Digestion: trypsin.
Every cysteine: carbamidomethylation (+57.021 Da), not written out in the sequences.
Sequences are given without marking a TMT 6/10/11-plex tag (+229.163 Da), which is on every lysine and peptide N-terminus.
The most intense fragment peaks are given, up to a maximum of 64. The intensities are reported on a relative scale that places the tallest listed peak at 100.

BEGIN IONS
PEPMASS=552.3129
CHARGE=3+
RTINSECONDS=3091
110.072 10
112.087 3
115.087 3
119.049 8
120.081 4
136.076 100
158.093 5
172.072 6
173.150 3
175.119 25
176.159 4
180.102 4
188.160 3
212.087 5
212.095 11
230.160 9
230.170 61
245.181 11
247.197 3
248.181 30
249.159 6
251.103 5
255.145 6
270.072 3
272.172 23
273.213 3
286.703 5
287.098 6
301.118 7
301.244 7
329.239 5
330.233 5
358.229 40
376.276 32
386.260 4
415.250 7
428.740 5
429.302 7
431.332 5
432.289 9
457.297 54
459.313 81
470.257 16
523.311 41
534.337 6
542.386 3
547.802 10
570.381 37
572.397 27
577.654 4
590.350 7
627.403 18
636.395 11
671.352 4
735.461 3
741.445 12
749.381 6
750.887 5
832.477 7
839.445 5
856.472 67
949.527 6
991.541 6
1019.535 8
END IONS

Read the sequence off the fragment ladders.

Neutral mass 1653.917 Da (precursor m/z 552.3129, 3+).

y series read C-terminus first; origin at water plus a proton (19.018):
y1 376.276: +357.258 = K(+229.16)
y2 523.311: +147.035 = M(+15.99)
y3 636.395: +113.084 = L/I
Taking the last y ion from MH+ leaves 1018.53 = an unassigned stretch

b-ion ladder, read starting at the N-terminus, from a single proton (1.007):
b1 358.229: +357.222 = Q with the terminal +229.16
b2 457.297: +99.068 = V
b3 570.381: +113.084 = L/I
b4 627.403: +57.022 = G
b5 741.445: +114.042 = N
b6 856.472: +115.027 = D
b7 1019.535: +163.063 = Y
From the end of the b ladder to the whole peptide (MH+, less water): 617.38 = an unassigned stretch

The peptide assignment is QVLGNDYIM[+15.9949]K, for which the calculated mass is 1653.917 Da. Note that the steps do not separate L from I.

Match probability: 99%
Peak labels: 136.076 -> Y immonium; 172.072 -> GN internal; 230.170 -> tag ion; 287.098 -> GND internal; 330.233 -> a1; 358.229 -> b1; 376.276 -> y1; 429.302 -> a2; 457.297 -> b2; 459.313 -> y2-CH4SO; 523.311 -> y2; 542.386 -> a3; 570.381 -> b3; 572.397 -> y3-CH4SO; 627.403 -> b4; 636.395 -> y3; 735.461 -> y4-CH4SO; 741.445 -> b5; 839.445 -> b6-NH3; 856.472 -> b6; 991.541 -> a7; 1019.535 -> b7